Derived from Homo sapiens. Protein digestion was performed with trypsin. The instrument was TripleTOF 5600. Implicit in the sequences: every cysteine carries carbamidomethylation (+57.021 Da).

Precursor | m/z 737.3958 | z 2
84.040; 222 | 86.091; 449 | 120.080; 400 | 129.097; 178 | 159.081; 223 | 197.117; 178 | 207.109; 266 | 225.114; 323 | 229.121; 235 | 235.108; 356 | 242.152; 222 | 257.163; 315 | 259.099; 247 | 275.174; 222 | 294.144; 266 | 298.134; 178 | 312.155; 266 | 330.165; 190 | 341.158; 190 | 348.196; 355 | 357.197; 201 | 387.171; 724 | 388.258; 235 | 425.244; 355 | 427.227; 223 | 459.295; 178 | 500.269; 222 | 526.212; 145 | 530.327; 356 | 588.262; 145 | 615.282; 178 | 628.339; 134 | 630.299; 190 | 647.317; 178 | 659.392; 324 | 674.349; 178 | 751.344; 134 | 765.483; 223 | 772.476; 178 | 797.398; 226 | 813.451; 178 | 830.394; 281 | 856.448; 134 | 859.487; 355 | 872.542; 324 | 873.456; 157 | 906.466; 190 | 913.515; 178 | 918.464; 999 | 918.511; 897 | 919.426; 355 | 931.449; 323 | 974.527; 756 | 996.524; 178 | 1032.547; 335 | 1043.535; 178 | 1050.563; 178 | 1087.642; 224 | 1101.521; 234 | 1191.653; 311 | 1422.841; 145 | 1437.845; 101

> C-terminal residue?
K, lysine.

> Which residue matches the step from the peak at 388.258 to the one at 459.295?
The match is alanine (A): gap 71.037, residue mass 71.037.

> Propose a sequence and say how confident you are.
(-17.03)-QFQLDSLEAALQK (confidence 99%)

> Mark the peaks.
y2 275.17
y3 388.26
y4 459.30
y5 530.33
y7 772.48
y8 859.49
y9 974.53
b3 387.17
b5 615.28
y2-18 257.16
b7-18 797.40
int SLE 330.17
F immonium 120.08